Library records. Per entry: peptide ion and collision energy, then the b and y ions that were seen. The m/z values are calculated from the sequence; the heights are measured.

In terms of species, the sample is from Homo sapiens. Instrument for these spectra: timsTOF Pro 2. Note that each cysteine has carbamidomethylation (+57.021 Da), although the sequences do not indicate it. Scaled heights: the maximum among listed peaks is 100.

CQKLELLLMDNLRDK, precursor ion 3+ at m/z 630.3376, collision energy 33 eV
289.10 13 b2
386.70 60 b6++
417.19 36 b3
418.24 12 y3
443.25 32 b7++
446.22 92 y7++
502.76 42 y8++
530.28 62 b4
531.32 20 y4
559.31 65 y9++
565.31 49 b9++
645.37 42 y5
659.32 46 b5
760.39 73 y6
772.40 54 b6
800.96 29 y13++
885.49 70 b7
891.44 100 y7
998.57 29 b8
1004.52 29 y8
1117.60 57 y9
1472.81 12 y12

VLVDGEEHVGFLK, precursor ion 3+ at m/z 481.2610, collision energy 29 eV
213.16 66 b2
350.71 100 y6++
407.27 12 y3
415.23 51 y7++
464.29 61 y4
563.36 78 y5
565.78 12 y10++
615.31 12 y11++
700.41 58 y6
829.46 49 y7
1015.52 12 y9
1130.55 12 y10

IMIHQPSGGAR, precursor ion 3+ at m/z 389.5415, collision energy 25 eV
303.18 27 y3
360.20 31 y4
405.20 29 y8++
447.23 32 y5
461.75 18 y9++
527.27 9 y10++
544.28 100 y6
623.33 45 b5
672.34 18 y7
807.42 8 b7
809.40 38 y8
864.44 7 b8

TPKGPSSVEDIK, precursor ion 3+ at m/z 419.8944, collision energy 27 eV
260.20 57 y2
327.20 42 b3
375.22 55 y3
384.22 82 b4
504.27 40 y4
530.29 35 y10++
556.29 40 b11++
568.31 49 b6
603.33 35 y5
655.34 100 b7
690.37 15 y6
931.47 60 y9

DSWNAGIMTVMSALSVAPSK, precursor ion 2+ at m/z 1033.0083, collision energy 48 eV
331.20 84 y3
389.15 53 b3
402.23 99 y4
501.30 49 y5
503.19 14 b4
574.23 100 b5
588.34 30 y6
631.25 93 b6
701.42 42 y7
744.33 78 b7
772.46 77 y8
859.49 77 y9
976.42 36 b9
990.53 50 y10
1075.49 14 b10
1089.60 29 y11
1190.64 24 y12
1321.69 53 y13
1434.77 40 y14
1491.79 40 y15
1562.83 65 y16

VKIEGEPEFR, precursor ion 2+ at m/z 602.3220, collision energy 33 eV
228.17 50 b2
322.19 100 y2
341.25 82 b3
470.30 42 b4
527.32 17 b5
548.28 98 y4
656.36 55 b6
677.33 17 y5
734.35 74 y6
863.39 70 y7
976.47 100 y8
1029.53 15 b9
1104.57 18 y9

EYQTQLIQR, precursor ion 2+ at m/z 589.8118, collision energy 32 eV
303.18 21 y2
416.26 46 y3
522.22 21 b4
529.35 100 y4
657.40 28 y5
758.45 58 y6
763.36 34 b6
886.51 88 y7

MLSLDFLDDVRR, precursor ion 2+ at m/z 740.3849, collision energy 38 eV
245.13 32 b2
332.16 61 b3
430.29 100 y3
545.32 35 y4
560.27 42 b5
660.34 59 y5
707.34 14 b6
773.43 14 y6
920.49 48 y7
935.45 42 b8
1035.52 28 y8
1148.61 37 y9
1235.64 15 y10
1305.65 59 b11

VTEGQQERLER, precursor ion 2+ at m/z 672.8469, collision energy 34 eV
417.25 27 y3
573.35 79 y4
1015.53 100 y8
1170.57 58 b10
1245.62 23 y10